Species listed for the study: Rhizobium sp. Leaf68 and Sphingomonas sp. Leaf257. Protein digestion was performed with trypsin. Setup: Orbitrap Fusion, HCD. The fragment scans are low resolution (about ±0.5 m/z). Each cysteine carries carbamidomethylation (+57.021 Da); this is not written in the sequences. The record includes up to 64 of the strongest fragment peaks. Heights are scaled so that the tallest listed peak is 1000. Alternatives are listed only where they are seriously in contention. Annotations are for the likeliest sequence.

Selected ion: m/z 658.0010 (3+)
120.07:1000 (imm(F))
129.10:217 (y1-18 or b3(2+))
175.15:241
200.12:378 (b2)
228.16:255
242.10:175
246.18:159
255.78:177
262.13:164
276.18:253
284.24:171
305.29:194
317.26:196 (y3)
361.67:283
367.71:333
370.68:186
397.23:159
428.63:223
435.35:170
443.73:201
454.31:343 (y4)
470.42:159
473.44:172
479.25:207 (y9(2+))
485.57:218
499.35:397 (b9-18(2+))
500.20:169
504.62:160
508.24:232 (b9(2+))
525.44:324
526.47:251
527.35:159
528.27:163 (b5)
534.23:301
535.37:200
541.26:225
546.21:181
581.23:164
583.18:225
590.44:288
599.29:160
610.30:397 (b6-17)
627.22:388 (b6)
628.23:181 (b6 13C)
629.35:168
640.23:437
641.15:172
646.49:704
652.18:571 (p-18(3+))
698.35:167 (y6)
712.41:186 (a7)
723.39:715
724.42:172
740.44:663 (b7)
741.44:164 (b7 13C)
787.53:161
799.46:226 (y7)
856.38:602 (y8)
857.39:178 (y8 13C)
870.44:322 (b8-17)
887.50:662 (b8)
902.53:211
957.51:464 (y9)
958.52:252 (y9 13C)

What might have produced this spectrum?
QAGRDVLFQTGTDEHGLK (confident, 99%)